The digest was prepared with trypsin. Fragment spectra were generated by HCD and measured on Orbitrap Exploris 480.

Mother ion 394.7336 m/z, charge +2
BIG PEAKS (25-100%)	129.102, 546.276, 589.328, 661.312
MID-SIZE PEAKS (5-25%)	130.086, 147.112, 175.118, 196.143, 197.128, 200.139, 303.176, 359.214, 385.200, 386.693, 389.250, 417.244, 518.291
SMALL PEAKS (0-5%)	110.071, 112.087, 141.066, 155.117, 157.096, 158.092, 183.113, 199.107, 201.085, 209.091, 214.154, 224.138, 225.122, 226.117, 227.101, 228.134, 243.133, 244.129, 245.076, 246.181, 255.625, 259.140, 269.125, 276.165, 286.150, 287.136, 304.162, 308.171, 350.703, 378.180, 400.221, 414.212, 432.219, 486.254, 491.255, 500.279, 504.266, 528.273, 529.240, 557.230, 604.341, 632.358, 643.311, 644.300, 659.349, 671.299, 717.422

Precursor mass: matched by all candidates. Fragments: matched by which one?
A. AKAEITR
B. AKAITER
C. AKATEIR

Chosen: A (AKAEITR).

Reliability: confident, 99%
Peaks accounted for: imm R-NH3 (112.087) | y1-NH3 (158.092) | y1 (175.118) | b2-NH3 (183.113) | b2 (200.139) | y2-NH3 (259.140) | y2 (276.165) | y6-NH3++ (350.703) | y6++ (359.214) | y3 (389.250) | b4 (400.221) | y4-H2O (500.279) | y4 (518.291) | y5 (589.328) | y6 (717.422)